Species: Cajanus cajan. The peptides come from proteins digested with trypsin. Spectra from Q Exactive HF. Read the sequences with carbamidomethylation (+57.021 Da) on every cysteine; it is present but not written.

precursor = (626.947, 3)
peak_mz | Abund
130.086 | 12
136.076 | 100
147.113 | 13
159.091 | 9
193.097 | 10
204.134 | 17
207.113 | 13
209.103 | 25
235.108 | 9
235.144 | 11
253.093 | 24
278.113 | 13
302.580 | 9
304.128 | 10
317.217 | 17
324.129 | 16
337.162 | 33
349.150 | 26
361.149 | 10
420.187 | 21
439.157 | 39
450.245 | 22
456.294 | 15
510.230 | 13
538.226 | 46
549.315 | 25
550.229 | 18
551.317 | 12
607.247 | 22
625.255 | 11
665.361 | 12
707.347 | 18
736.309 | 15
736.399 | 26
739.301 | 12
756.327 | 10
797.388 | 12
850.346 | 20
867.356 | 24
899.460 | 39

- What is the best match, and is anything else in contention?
  AHQLVMEGYNWCQDK
Chance of being right: 99%
Other possibilities: none

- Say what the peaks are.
  136.08 Imm-Y; 337.16 b3; 549.32 b5; 209.10 b2; 450.25 b4; 850.35 y6; 550.23 y4; 736.31 y5; 147.11 y1; 130.09 y1-NH3; 159.09 Imm-W
Probable second peptide in the scan: DHADVSNQLYANYAIGK [z=3] - 204.13 y2; 253.09 b2; 317.22 y3; 324.13 b3; 439.16 b4; 538.23 b5; 551.32 y5; 625.26 b6; 665.36 y6; 736.40 y7; 739.30 b7; 867.36 b8; 899.46 y8